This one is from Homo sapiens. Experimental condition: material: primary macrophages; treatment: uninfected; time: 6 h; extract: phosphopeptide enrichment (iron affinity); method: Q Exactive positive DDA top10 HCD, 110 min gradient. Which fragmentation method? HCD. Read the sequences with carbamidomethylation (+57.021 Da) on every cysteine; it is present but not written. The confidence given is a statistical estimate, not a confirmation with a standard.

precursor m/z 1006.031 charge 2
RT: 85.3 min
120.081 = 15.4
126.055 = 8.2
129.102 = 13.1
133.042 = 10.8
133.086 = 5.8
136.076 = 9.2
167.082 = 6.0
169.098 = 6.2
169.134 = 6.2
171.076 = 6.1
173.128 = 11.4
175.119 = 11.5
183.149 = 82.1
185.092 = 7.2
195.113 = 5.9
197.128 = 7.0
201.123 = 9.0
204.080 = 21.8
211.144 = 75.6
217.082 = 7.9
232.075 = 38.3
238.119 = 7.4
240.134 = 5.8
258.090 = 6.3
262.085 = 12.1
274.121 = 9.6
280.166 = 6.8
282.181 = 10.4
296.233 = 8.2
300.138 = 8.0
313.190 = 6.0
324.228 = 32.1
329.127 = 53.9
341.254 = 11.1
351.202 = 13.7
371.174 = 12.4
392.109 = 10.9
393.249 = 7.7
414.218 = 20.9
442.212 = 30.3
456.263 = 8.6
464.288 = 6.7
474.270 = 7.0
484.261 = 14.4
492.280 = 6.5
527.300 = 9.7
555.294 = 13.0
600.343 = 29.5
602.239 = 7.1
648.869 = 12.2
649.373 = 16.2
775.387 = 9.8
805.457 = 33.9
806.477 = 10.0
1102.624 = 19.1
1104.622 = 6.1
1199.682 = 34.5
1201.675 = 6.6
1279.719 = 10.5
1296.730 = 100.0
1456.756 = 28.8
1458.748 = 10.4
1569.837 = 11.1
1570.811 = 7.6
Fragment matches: {"175.12": "y1 +R", "805.46": "y7", "1102.62": "y10 +PSI", "1199.68": "y11 +P", "600.34": "y11^2", "1296.73": "y12 +P", "648.87": "y12^2", "1456.76": "y13 +C", "1569.84": "y14 +I", "232.08": "b2 +CA", "329.13": "b3 +P", "442.21": "b4 +I", "555.29": "b5 +I", "133.04": "a1", "204.08": "a2", "414.22": "a4", "527.30": "a5", "167.08": "internal PS-H2O", "169.10": "internal AP", "173.13": "internal SI-CO", "183.15": "internal PI-CO", "185.09": "internal PS", "195.11": "internal PP", "201.12": "internal SI", "211.14": "internal PI", "258.09": "internal CP", "274.12": "internal IC", "282.18": "internal API", "324.23": "internal PII", "371.17": "internal ICP", "484.26": "internal PIIC", "492.28": "internal PPPSI", "120.08": "imm. F", "649.37": "y12^2 iso1"}
Proposed sequence: CAPIICPPPSIPTFATLR [almost certain]
Modifications: only the fixed ones
Elemental formula: C91H147N23O24S2
Intensity explained: 76%
Bonds covered: 9 of 17
Source protein: Beta-2-glycoprotein 1 (APOH, P02749)
Residues: 137-154
Species: Homo sapiens
Neutral mass: 2010.047 Da
Stretches of unproven order: C1-A2, P9-I11, P12-L17